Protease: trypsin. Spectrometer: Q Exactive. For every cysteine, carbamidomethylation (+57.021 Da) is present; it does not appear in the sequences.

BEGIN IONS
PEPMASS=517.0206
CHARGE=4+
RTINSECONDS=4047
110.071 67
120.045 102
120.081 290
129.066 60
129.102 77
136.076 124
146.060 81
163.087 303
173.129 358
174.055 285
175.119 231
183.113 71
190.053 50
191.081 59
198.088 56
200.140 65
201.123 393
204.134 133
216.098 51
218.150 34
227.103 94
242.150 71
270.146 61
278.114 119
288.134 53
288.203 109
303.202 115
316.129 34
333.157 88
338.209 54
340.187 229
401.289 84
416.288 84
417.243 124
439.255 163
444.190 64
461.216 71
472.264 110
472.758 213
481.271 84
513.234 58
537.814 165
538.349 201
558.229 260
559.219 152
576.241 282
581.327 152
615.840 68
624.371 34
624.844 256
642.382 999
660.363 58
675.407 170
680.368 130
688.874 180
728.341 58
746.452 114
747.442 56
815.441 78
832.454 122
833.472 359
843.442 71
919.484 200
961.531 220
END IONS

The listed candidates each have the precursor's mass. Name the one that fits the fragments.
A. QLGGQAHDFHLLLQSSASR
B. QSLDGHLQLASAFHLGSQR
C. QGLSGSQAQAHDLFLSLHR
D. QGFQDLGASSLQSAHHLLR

D
Matched b and y ions per candidate: 2 for A, 2 for B, 1 for C and 19 for D.

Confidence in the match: 99%
Annotation:
201.123: internal SL
833.472: y7
173.129: internal SL-28
120.081: Imm-F
576.241: b5
558.229: b5-18
624.844: y11^2
175.119: y1
961.531: y8
472.758: y8-17^2
538.349: y4
688.874: y13^2
675.407: y5
537.814: y9^2
581.327: y10^2
559.219: b5-17
680.368: y13-17^2
417.243: y7^2
746.452: y6
472.264: y8-18^2
288.203: y2
333.157: b3
401.289: y3
481.271: y8^2
242.150: internal LQ
183.113: internal SL-18
461.216: b4
615.840: y11-18^2
110.071: Imm-H
444.190: b4-17
129.066: internal GA
660.363: y12^2
728.341: b7-18
198.088: internal QS-18
338.209: y5^2
216.098: internal QS
316.129: b3-17